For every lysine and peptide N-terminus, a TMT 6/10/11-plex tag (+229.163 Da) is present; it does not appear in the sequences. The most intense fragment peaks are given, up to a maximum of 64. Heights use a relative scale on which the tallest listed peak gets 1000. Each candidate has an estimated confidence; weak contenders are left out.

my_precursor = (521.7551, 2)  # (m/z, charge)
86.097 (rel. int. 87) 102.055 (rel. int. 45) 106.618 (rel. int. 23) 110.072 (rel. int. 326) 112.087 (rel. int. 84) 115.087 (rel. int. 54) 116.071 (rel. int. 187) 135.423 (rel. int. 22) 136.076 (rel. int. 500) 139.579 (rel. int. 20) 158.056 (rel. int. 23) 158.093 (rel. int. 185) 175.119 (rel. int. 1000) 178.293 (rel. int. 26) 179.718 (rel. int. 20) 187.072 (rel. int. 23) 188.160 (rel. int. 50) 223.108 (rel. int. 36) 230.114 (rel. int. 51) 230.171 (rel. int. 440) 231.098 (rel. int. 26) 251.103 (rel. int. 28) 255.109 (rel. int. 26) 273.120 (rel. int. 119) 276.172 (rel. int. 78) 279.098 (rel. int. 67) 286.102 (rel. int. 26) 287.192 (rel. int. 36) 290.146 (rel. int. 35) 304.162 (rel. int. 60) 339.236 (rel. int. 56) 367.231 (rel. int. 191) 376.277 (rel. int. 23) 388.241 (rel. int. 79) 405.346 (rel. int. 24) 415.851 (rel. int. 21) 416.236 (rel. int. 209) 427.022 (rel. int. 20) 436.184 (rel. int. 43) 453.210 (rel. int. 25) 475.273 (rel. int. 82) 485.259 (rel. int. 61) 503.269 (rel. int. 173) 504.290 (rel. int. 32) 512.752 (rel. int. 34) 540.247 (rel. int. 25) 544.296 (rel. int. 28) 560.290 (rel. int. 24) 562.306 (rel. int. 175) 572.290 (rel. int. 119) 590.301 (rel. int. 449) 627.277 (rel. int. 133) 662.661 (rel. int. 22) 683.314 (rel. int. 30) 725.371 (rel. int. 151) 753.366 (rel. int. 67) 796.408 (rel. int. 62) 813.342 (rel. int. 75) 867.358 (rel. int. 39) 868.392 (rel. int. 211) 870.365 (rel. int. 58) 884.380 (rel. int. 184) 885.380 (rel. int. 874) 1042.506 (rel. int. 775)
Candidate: GESSYDR
ID confidence: 0.99
Molecular formula: C40[13C]4H68N11[15N]O17 | Intensity explained: 65% | Cleavages seen: 6 of 6 | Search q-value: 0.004
Interpreted peaks:
y1+ 175.12
parent+ 1042.51
imm(Y) 136.08
b4+ 590.30
tag ion 230.17
b6+ 868.39
b2+ 416.24
y1-NH3+ 158.09
a4+ 562.31
b3+ 503.27
a5+ 725.37
y5+ 627.28
y2-NH3+ 273.12
b4-H2O+ 572.29
imm(R-NH3) 112.09
a3+ 475.27
a2+ 388.24
int. YD 279.10
b5+ 753.37
b3-H2O+ 485.26
imm(E) 102.06
y3-NH3+ 436.18
b1+ 287.19
int. SY-CO 223.11
y2+ 290.15
parent-H2O++ 512.75
int. SY 251.10
y3+ 453.21
y4+ 540.25

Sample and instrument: Origin (species): Mus musculus. Sample conditions: strain: C57BL/6J background; material: liver; tmt channels: wild type and ob/ob mouse livers. Digestion protease: trypsin. The instrument in this experiment was Orbitrap Fusion Lumos. Fragments with a clear isotope pattern were recalculated as singly charged ions.